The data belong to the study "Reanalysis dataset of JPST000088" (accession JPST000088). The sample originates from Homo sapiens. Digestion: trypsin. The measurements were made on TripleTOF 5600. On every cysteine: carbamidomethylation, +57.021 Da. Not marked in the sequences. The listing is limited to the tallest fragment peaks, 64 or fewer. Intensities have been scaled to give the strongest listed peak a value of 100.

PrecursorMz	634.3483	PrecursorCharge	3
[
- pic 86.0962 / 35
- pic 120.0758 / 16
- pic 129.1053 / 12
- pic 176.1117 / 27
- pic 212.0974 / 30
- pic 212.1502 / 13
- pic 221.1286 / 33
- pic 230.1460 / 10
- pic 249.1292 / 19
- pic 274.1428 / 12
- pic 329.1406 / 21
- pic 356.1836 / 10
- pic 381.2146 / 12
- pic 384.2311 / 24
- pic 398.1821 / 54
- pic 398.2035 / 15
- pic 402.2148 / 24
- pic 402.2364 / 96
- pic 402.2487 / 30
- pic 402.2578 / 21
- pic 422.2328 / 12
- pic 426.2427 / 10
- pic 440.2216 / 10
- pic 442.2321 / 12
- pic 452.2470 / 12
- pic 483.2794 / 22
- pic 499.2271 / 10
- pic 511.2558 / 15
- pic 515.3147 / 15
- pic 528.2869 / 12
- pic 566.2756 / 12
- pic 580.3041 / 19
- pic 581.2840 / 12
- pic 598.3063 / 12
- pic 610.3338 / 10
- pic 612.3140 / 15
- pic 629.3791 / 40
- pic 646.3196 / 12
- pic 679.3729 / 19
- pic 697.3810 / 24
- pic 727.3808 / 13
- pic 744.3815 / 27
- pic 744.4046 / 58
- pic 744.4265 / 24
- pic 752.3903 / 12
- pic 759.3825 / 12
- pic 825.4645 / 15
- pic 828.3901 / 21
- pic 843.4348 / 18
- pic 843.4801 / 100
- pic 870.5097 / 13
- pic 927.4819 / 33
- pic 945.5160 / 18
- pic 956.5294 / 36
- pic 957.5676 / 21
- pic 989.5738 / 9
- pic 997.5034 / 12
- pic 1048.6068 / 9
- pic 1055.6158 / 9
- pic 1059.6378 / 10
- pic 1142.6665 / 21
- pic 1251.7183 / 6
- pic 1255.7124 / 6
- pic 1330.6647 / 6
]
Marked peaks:
402.24 y4
515.31 y5
744.38 y7
422.23 y8^2+
956.53 y9
1055.62 y10
1255.71 y12
759.38 b6
230.15 y2-H2O
384.23 y4-H2O
828.39 b7-H2O
927.48 b8-H2O
221.13 a2
398.18 int PNW
499.23 int TPNW
86.10 Imm-L/I
Best hit: FTPNWLSVLVDNLPGTK (very strong)
Modifications: none
Theoretical neutral mass: 1900.0094 Da
Bond coverage: 8 of 16
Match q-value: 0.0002
From protein: Tumor necrosis factor receptor superfamily member 11B (TNFRSF11B, O00300)
Species: Homo sapiens